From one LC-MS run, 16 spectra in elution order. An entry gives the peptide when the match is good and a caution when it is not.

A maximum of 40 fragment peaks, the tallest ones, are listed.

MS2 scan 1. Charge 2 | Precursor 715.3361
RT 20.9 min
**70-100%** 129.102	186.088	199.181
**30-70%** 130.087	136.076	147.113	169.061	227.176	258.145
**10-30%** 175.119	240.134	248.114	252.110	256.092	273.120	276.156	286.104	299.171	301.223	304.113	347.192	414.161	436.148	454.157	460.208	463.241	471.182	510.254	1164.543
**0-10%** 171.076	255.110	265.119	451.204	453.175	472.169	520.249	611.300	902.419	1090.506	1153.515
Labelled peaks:
- 129.102: y1-18
- 130.087: y1-17
- 136.076: imm Y
- 147.113: y1
- 258.145: y2-18
- 276.156: y2
- 347.192: y3
- 451.204: b7-18^2
- 460.208: b7^2
- 463.241: b4-64
- 510.254: y4
- 520.249: y8^2
- 611.300: y5
- 902.419: y7
- 1153.515: b9
Top hit: KM[Oxidation]NHQYTYAEK via the M+1 peak
Probability: 99%
Calculated monoisotopic mass: 1427.6503 Da | Intensity explained: 41% | Bonds covered: 7 of 10 | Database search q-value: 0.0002 | Protein match: Histidine--tRNA ligase (hisS, P60920)

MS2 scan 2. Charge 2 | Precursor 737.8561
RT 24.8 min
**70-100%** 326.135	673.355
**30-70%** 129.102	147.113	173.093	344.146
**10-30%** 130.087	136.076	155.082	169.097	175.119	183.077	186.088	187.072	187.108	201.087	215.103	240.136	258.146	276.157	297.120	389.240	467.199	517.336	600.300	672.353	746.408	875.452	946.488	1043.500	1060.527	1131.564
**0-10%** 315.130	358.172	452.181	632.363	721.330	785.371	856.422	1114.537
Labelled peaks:
- 129.102: y1-18
- 130.087: y1-17
- 147.113: y1
- 173.093: a2
- 183.077: b2-18
- 186.088: int AN
- 187.108: int AE[Methyl]-28
- 201.087: b2
- 215.103: int AE[Methyl]
- 258.146: y2-18
- 276.157: y2
- 297.120: int NAE-18
- 315.130: int NAE
- 326.135: b3-18
- 344.146: b3
- 358.172: int NDK
- 389.240: y3
- 517.336: y4
- 632.363: y5
- 746.408: y6
- 875.452: y7
- 946.488: y8
- 1043.500: y9-17
- 1060.527: y9
- 1114.537: y10-17
- 1131.564: y10
Top hit: EAE[Methyl]ANAENDKLEK
Probability: 80%
Other candidates: E[Methyl]AEANAENDKLEK - 10%
The peaks do not settle the modification site.
Protein match: Chaperone protein DnaK (dnaK, Q73Q16)

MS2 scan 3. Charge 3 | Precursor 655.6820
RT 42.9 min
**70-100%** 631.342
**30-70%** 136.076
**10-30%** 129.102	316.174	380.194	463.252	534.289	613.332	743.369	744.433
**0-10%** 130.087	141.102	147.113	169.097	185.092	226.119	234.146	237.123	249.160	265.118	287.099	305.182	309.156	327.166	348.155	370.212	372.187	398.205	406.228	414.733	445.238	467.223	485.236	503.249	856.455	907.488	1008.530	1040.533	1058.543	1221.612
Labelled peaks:
- 129.102: b2^2
- 130.087: y1-17
- 136.076: imm Y
- 141.102: int PA-28
- 147.113: y1
- 169.097: int PA
- 226.119: int PAG
- 234.146: y2
- 237.123: int TY-28
- 265.118: int TY
- 287.099: int N[Deamidated]GN
- 305.182: y3
- 316.174: y7^2
- 327.166: int PAGT
- 372.187: b7^2
- 398.205: int PAGTA
- 406.228: y4
- 445.238: y5-18
- 463.252: y5
- 485.236: int PAGTAS
- 534.289: y6
- 613.332: y7-18
- 631.342: y7
- 743.369: b7
- 744.433: y8
- 856.455: b8
- 907.488: y9
- 1008.530: y10
- 1040.533: b10-18
- 1058.543: b10
- 1221.612: b11
Top hit: KKEAN[Deamidated]GNITTYIPAGTASK
Probability: 65%
Other candidates: KKEANGN[Deamidated]ITTYIPAGTASK - 25%
The peaks do not settle the modification site.
Protein match: Outer membrane protein beta-barrel domain-containing protein (TDE_2508, Q73JV3)

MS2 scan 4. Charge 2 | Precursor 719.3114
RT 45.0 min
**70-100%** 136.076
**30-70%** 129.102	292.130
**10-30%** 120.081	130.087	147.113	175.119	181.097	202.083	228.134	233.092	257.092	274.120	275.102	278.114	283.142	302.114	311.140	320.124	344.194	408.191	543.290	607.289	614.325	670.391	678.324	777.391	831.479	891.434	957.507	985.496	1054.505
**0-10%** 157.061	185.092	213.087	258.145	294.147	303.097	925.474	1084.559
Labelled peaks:
- 129.102: y1-18
- 130.087: y1-17
- 136.076: imm Y
- 147.113: y1
- 157.061: b1
- 278.114: int YN
- 292.130: a2
- 294.147: y2
- 302.114: b2-18
- 303.097: b2-17
- 320.124: b2
- 344.194: y3-64
- 408.191: y3
- 543.290: y5-64
- 607.289: y5
- 614.325: y6-64
- 678.324: y6
- 777.391: y7-64
- 891.434: y8-64
Top hit: [Acetyl]-NYYNYAAQNM[Oxidation]K
Probability: 85%
Other candidates: something unlisted - 15%
Calculated monoisotopic mass: 1436.6031 Da | Intensity explained: 60% | Bonds covered: 7 of 10 | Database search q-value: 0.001 | Protein match: Lipoprotein, putative (TDE_1584, Q73MC5)

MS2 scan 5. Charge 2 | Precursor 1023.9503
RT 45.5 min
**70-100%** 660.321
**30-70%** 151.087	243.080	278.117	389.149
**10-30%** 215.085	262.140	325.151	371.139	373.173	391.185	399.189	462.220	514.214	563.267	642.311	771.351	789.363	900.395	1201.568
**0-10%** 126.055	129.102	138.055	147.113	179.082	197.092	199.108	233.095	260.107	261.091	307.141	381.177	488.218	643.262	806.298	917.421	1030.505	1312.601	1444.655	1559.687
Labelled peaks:
- 129.102: y1-18
- 147.113: y1
- 197.092: b2-64
- 199.108: int PT
- 233.095: a2
- 243.080: b2-18
- 261.091: b2
- 262.140: y2
- 325.151: b3-64
- 371.139: b3-18
- 373.173: y3-18
- 389.149: b3
- 391.185: y3
- 399.189: int EPTA
- 462.220: y4
- 488.218: b4
- 514.214: int PTAED
- 563.267: y5
- 642.311: y6-18
- 660.321: y6
- 771.351: y7-18
- 789.363: y7
- 900.395: y8-17
- 917.421: y8
- 1030.505: y9
- 1201.568: y11
- 1312.601: y12-17
- 1444.655: y13
- 1559.687: y14
Top hit: [Acetyl]-M[Oxidation]AQVDDQGNLQEPTAEDK
Probability: 90%
Calculated monoisotopic mass: 2045.8848 Da | Intensity explained: 79% | Bonds covered: 14 of 17 | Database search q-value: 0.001 | Protein match: Flagellar filament outer layer protein (flaA, Q73M00)

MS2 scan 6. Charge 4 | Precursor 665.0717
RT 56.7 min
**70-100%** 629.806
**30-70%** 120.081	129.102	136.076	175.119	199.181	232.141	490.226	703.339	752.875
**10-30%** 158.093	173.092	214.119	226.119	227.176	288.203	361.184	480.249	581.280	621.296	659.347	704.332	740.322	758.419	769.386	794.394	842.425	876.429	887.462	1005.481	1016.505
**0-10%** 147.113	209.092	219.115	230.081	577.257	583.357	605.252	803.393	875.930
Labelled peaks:
- 120.081: imm F
- 136.076: imm Y
- 158.093: y1-17
- 175.119: y1
- 199.181: a2
- 227.176: b2
- 232.141: y2
- 361.184: y3
- 480.249: y8^2
- 490.226: y4
- 581.280: y10^2
- 605.252: y5
- 621.296: y11-17^2
- 629.806: y11^2
- 703.339: y12^2
- 752.875: y13^2
- 803.393: y7
- 842.425: b7
Top hit: LINKDEEYM[Oxidation]VFPSDRVVDEEGR via the M+1 peak
Probability: 99%
Calculated monoisotopic mass: 2655.2486 Da | Intensity explained: 65% | Bonds covered: 13 of 21 | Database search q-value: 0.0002 | Protein match: Conserved domain protein (TDE_1664, Q73M46)

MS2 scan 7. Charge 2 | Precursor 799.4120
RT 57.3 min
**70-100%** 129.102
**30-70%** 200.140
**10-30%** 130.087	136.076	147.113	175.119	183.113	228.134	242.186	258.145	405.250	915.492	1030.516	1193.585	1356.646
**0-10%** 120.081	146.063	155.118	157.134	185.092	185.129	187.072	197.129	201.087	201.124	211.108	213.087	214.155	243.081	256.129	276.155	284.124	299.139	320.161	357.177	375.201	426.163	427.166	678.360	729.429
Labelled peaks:
- 136.076: imm Y
- 175.119: y1
- 242.186: b2
- 375.201: y3
- 405.250: b3
- 729.429: y6
- 915.492: y8
- 1030.516: y9
- 1193.585: y10
- 1356.646: y11
Top hit: LKYYDN[Deamidated]AQLLAER
Probability: 90%
Calculated monoisotopic mass: 1596.8148 Da | Intensity explained: 31% | Bonds covered: 7 of 12 | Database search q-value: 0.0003 | Protein match: Cytoplasmic filament protein A (cfpA, Q73PF7)

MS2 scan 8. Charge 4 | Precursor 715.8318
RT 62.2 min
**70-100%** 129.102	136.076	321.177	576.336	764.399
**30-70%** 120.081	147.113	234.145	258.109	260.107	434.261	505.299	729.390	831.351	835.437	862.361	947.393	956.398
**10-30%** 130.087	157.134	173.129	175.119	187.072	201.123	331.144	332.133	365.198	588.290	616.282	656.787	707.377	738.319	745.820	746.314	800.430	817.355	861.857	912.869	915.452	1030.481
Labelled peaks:
- 129.102: y1-18
- 130.087: y1-17
- 136.076: imm Y
- 147.113: y1
- 173.129: int SI-28
- 187.072: int GE
- 201.123: int SI
- 234.145: y2
- 260.107: int AGM
- 321.177: y3
- 331.144: int AGMA
- 434.261: y4
- 505.299: y5
- 576.336: y6
- 707.377: y7
- 746.314: b7
- 764.399: y8
- 817.355: b8
- 835.437: y9
Top hit: GN[Ammonia-loss]PDHIEASNASHYGEYSIAGMAALSSK
Probability: 35%
Other candidates: something unlisted - 65%

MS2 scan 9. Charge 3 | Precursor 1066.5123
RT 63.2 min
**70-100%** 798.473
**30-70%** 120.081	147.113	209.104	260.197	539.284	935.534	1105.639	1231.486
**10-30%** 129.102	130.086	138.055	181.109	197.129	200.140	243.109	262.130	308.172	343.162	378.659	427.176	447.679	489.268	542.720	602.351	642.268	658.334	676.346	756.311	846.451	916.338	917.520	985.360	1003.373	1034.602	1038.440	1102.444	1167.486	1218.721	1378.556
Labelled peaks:
- 120.081: imm F
- 129.102: y1-18
- 130.086: y1-17
- 147.113: y1
- 181.109: a2
- 197.129: int PV
- 209.104: b2
- 243.109: int QN
- 260.197: y2
- 262.130: b3-18
- 308.172: int AVH
- 343.162: int IND
- 378.659: b7^2
- 427.176: b4
- 489.268: y4
- 539.284: int PVIND
- 542.720: b10-18^2
- 602.351: y5
- 642.268: b6
- 756.311: b7
- 798.473: y7
- 916.338: b8
- 917.520: y8-18
- 935.534: y8
- 985.360: b9-18
- 1003.373: b9
- 1034.602: y9
- 1038.440: b10-64
- 1102.444: b10
- 1105.639: y10
- 1167.486: b11-64
- 1218.721: y11
- 1231.486: b11
- 1378.556: b12
Top hit: HAAM[Oxidation]SQNC[Carbamidomethyl]SVEFTEGANQIAVHPVINDIK via the M+1 peak
Probability: 98%
Calculated monoisotopic mass: 3195.5077 Da | Intensity explained: 91% | Bonds covered: 18 of 28 | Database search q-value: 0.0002 | Protein match: Peptidase, M20/M25/M40 family (TDE_0816, Q73PI3)

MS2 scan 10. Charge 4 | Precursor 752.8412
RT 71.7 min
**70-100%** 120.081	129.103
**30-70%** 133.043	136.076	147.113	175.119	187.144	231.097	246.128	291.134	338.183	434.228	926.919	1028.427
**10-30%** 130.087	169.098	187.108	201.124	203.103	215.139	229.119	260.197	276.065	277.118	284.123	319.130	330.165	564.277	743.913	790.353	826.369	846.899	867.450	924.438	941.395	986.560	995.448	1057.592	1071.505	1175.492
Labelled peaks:
- 120.081: imm F
- 133.043: imm C(cam)
- 136.076: imm Y
- 175.119: y1
- 187.108: a2
- 330.165: int TID
- 338.183: y2
- 434.228: y6^2
- 564.277: y4
- 867.450: y6
Top hit: VDC[Carbamidomethyl]LTIDEAHC[Carbamidomethyl]ISEWGHDFRPEYR via the M+3 peak
Probability: 60%
Other candidates: something unlisted - 40%

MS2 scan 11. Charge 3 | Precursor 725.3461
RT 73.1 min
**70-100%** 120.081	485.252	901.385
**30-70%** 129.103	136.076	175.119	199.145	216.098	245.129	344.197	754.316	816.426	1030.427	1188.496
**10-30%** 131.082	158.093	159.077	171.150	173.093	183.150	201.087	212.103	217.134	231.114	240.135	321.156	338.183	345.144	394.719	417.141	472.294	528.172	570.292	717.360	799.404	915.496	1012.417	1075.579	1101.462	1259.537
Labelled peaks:
- 120.081: imm F
- 131.082: int AS-28
- 136.076: imm Y
- 158.093: y1-17
- 159.077: int AS
- 171.150: int VV-28
- 173.093: int AE-28
- 175.119: y1
- 199.145: int VV
- 201.087: int AE
- 216.098: b2
- 217.134: int PF-28
- 245.129: int PF
- 321.156: y2-17
- 338.183: y2
- 344.197: int PFV
- 345.144: b3
- 417.141: int FN[Ammonia-loss]GD
- 472.294: int KPFV
- 485.252: y3
- 570.292: b5
- 717.360: b6
- 754.316: y6
- 799.404: b7-17
- 816.426: b7
- 901.385: y7
- 915.496: b8
- 1012.417: y8-18
- 1030.427: y8
- 1101.462: y9
- 1188.496: y10
- 1259.537: y11
Top hit: TNEKPFVVASAEFN[Ammonia-loss]GDFYR
Probability: 70%
Other candidates: something unlisted - 30%

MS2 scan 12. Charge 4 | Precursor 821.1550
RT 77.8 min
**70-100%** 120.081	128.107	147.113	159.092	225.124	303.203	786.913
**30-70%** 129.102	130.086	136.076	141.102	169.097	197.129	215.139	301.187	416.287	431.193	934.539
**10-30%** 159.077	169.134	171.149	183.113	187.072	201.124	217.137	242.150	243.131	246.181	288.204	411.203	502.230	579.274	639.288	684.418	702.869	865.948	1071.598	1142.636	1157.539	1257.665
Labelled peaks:
- 120.081: imm F
- 128.107: a1
- 129.102: y1-18
- 130.086: y1-17
- 136.076: imm Y
- 141.102: int AP-28
- 147.113: y1
- 159.077: int GT
- 159.092: imm W
- 169.097: int AP
- 183.113: int IS-18
- 187.072: int EG
- 201.124: int IS
- 215.139: a2
- 225.124: b2-18
- 243.131: b2
- 246.181: y2
- 303.203: y3
- 411.203: b3-18
- 416.287: y4
- 431.193: int EGMI
- 502.230: b8-17^2
- 639.288: int PAFDAH
- 702.869: y13^2
- 786.913: y15^2
- 865.948: y17^2
- 934.539: y9
- 1071.598: y10
- 1142.636: y11
- 1257.665: y12
Top hit: [Acetyl]-LSWNKYEGTEGMISAPAFDAHNGTFVIGVK
Probability: 40%
Other candidates: something unlisted - 60%

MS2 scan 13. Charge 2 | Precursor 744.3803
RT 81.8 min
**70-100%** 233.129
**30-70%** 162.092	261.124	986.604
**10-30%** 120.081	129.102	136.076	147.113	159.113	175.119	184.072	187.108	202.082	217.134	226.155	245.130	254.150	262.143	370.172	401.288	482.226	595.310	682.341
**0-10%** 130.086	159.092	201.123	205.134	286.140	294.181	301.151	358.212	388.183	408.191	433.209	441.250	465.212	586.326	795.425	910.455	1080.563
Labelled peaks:
- 120.081: imm F
- 129.102: y1-18
- 130.086: y1-17
- 136.076: imm Y
- 147.113: y1
- 162.092: a1
- 201.123: int LS
- 233.129: a2
- 261.124: b2
- 262.143: y2
- 286.140: int GLD
- 408.191: b3
- 433.209: int FGLD
- 465.212: b4
- 482.226: y4
- 595.310: y5
- 682.341: y6
- 795.425: y7
- 910.455: y8
- 1080.563: y10
Top hit: [Delta:H(2)C(2)]-YAFGLDLSLGYDK
Probability: 85%
Other candidates: something unlisted - 15%
Calculated monoisotopic mass: 1486.7344 Da | Intensity explained: 55% | Bonds covered: 10 of 12 | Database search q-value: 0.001 | Protein match: Major outer sheath protein (TDE_0405, F7IWF6)

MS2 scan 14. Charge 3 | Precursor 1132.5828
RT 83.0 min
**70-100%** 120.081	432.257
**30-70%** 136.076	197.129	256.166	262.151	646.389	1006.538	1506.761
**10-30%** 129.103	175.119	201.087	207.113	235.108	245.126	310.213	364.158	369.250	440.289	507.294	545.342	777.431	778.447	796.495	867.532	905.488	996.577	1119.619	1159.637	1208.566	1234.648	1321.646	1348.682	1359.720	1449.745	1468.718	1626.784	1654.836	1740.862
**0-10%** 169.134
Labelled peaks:
- 120.081: imm F
- 136.076: imm Y
- 175.119: y1
- 201.087: int AE
- 207.113: int YA-28
- 235.108: int YA
- 245.126: y2-17
- 256.166: b3
- 262.151: y2
- 369.250: b4
- 432.257: y4
- 440.289: b5
- 545.342: y5
- 646.389: y6
- 777.431: y7
- 796.495: b8
- 867.532: b9
- 905.488: y8
- 996.577: b10
- 1006.538: y9
- 1119.619: y10
- 1159.637: b11
- 1234.648: y11
- 1348.682: y12
- 1359.720: b13
- 1449.745: y13
- 1468.718: y26-18^2
Top hit: AALLADKIAEYAEFFSFGTNDLTQMTIGISR via the M+2 peak
Probability: 90%
Calculated monoisotopic mass: 3392.6962 Da | Intensity explained: 77% | Bonds covered: 20 of 30 | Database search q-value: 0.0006 | Protein match: Pyruvate, phosphate dikinase (ppdK, Q73MK7)

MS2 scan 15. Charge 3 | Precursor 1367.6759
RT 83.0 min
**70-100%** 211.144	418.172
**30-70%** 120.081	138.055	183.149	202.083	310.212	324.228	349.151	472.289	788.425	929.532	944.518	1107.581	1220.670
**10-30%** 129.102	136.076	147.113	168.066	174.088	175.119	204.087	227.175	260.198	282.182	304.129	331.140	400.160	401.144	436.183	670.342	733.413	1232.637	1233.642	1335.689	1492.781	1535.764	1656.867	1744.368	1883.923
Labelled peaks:
- 120.081: imm F
- 136.076: imm Y
- 174.088: a2
- 175.119: y1
- 183.149: int IP-28
- 202.083: b2
- 211.144: int IP
- 227.175: int IL
- 324.228: int IPI
- 331.140: b3-18
- 349.151: b3
- 418.172: b4-18
- 436.183: b4
- 472.289: y4
- 788.425: y7
- 944.518: y9
- 1107.581: y10
- 1220.670: y11
- 1335.689: y12
- 1535.764: y14
Top hit: NSFSIPILLSELTDNEHEITM[Oxidation]YAEDIYGVTSQPVTR via the M+2 peak
Probability: 85%
Other candidates: something unlisted - 15%
Calculated monoisotopic mass: 4097.9780 Da | Intensity explained: 64% | Bonds covered: 11 of 35 | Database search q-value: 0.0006 | Protein match: BNR domain protein (TDE_2709, Q73J67)

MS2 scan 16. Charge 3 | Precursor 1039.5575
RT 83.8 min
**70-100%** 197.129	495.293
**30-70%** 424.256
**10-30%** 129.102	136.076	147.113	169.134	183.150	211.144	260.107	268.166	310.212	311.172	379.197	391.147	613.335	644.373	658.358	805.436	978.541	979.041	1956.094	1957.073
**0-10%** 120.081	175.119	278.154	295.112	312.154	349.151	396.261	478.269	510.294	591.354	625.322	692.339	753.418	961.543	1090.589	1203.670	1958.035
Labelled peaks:
- 129.102: y1-18
- 136.076: imm Y
- 147.113: y1
- 169.134: a2
- 183.150: int IP-28
- 197.129: b2
- 211.144: int IP
- 260.107: int MQ
- 268.166: int PIG
- 278.154: y2
- 295.112: int YM
- 310.212: b3
- 349.151: int NAY
- 379.197: y3
- 391.147: int MMQ
- 396.261: a4
- 424.256: b4
- 478.269: y4
- 495.293: b5
- 510.294: int PIGLE
- 591.354: y5
- 625.322: int PIGLED
- 658.358: b6
- 961.543: y9
- 978.541: y18^2
- 979.041: y18^2 13C
- 1090.589: y10
- 1203.670: y11
Top hit: [Delta:H(2)C(2)]-LGLNAYMMQIPIGLEDKLEGVVDLVTMK
Probability: 90%
Calculated monoisotopic mass: 3115.6371 Da | Intensity explained: 80% | Bonds covered: 14 of 27 | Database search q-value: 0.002 | Protein match: Elongation factor G 2 (fusA2, Q73NV3)

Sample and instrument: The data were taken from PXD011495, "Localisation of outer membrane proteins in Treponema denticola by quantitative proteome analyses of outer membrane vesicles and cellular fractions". Taxon: Treponema denticola ATCC 35405. Sample details: strain: ATCC 35405. The digestion used trypsin. Precursors were fragmented using HCD; instrument: Q Exactive.